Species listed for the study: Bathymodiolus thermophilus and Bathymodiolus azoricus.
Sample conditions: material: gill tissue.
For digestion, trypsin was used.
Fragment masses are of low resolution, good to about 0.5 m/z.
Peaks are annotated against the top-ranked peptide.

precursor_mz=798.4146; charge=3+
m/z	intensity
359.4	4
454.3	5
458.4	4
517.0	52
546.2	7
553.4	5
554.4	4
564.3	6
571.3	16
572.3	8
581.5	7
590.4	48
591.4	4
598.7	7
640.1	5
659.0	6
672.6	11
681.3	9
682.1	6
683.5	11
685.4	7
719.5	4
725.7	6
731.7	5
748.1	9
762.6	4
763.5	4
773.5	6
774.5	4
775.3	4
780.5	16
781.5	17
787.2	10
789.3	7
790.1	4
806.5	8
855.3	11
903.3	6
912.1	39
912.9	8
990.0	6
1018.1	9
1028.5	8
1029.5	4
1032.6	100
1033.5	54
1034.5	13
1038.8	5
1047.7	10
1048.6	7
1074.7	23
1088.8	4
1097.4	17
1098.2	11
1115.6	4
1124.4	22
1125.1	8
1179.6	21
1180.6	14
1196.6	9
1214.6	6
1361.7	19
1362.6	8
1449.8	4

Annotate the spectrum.
y3: 359.4
y4: 458.4
y6: 719.5
y7: 806.5
y9: 1032.6
y9^2+: 517.0
y10: 1179.6
y10^2+: 590.4
y11^2+: 640.1
y12^2+: 683.5
y13^2+: 748.1
y15^2+: 855.3
y16^2+: 912.1
y18^2+: 990.0
y19^2+: 1047.7
y20^2+: 1097.4
b6: 571.3
b7: 685.4
b10: 1028.5
b11: 1115.6
b12: 1214.6
b13: 1361.7
b13^2+: 681.3
b19^2+: 1018.1
b20^2+: 1074.7
b21^2+: 1124.4
b5-H2O: 454.3
b8-H2O: 780.5
b8-NH3: 781.5
b12-H2O: 1196.6
b13-H2O^2+: 672.6
b10 iso1: 1029.5
y9 iso1: 1033.5
y10 iso1: 1180.6
b13 iso1: 1362.6

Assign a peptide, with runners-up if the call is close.
SIVDGVNLTESVM[Oxidation]PESFNVLVK
ID confidence: 99%

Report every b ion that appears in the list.
b6, b7, b10, b11, b12, b13, b19, b20 and b21.